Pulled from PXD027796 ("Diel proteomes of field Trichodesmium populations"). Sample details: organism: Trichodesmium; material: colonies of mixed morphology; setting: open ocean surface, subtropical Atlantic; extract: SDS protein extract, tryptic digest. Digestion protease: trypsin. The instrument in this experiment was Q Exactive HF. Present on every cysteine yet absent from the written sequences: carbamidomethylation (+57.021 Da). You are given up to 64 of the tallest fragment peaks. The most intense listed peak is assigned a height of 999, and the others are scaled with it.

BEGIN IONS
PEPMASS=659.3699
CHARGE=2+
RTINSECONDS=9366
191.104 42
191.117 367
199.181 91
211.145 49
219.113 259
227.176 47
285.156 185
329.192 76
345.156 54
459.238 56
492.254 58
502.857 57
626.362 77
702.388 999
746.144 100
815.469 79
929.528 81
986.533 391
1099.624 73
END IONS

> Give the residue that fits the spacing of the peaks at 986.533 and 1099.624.
The distance between the peaks is 113.091, which fits the residue mass of leucine or isoleucine (L/I), 113.084.

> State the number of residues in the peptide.
Length: 12 residues.

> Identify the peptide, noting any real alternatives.
AFIGNLPIYRPG - 99%

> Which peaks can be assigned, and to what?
[(702.39, "y6"), (986.53, "y9"), (191.12, "a2"), (219.11, "b2"), (285.16, "int. IGN"), (929.53, "y8"), (815.47, "y7"), (329.19, "y3"), (1099.62, "y10"), (492.25, "y4"), (211.15, "int. LP")]